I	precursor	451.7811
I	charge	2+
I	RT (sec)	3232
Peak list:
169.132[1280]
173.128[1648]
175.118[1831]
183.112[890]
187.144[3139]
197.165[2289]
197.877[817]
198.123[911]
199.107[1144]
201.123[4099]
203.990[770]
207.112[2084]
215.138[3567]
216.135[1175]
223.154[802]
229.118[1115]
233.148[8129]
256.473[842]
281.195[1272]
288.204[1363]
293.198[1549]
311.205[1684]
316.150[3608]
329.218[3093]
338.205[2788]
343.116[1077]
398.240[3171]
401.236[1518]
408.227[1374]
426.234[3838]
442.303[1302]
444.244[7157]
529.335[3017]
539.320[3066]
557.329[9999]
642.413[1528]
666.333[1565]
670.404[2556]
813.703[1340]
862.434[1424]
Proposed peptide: KSLDIITL [0.95]
Mods: none; Matched intensity: 63%; Bonds covered: 5 of 7; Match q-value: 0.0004; Taxon: Madurella mycetomatis; Residues whose order the peaks leave open: K1-S2, T7-L8
Annotation: 557.329 b5, 233.148 y2, 444.244 b4, 201.123 internal-SL, 426.234 b4-H2O, 316.150 internal-SLD, 215.138 y2-H2O, 329.218 b3, 539.320 b5-H2O, 529.335 a5, 670.404 b6, 311.205 b3-H2O, 173.128 internal-SL-CO, 216.135 b2, 199.107 b2-NH3, 229.118 internal-LD, 198.123 b2-H2O, 183.112 internal-SL-H2O

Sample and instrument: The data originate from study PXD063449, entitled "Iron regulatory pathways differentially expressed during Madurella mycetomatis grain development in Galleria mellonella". Sample: Madurella mycetomatis. Peptides were generated by digestion with trypsin. Which instrument and fragmentation? Q Exactive and HCD.